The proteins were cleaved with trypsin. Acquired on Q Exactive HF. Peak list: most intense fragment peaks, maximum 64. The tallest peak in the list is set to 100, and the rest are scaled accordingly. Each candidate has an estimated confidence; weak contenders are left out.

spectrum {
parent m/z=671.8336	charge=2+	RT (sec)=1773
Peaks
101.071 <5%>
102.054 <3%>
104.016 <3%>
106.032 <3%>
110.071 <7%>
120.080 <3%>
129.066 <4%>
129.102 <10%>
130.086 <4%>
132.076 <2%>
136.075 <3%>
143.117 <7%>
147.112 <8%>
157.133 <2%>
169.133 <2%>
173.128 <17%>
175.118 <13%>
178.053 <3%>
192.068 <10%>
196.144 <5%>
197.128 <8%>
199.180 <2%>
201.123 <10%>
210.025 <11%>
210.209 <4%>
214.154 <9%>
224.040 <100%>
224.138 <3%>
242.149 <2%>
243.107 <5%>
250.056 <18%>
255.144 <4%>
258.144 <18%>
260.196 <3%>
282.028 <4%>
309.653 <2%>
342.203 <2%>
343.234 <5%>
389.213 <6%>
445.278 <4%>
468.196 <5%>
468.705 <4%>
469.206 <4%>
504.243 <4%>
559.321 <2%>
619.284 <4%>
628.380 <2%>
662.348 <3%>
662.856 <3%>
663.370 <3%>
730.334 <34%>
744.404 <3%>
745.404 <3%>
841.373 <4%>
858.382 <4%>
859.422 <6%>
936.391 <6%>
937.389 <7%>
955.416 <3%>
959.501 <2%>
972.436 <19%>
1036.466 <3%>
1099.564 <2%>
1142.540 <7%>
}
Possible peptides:
- SLGINQPEDVDR - 99%
Mods: none | Formula: C55H91N17O22 | Calculated monoisotopic mass: 1341.6525 Da | Share of listed intensity explained: 31% | Cleavages seen: 7 of 11 | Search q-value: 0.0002 | Observed mass: 1341.653 Da
Fragment annotation: 101.071 imm(Q), 102.054 imm(E), 173.128 a2, 175.118 y1, 201.123 b2, 258.144 b3, 389.213 y3, 469.206 NQPE internal, 504.243 y4, 730.334 y6, 841.373 y7-17, 955.416 y8-17, 972.436 y8, 1142.540 y10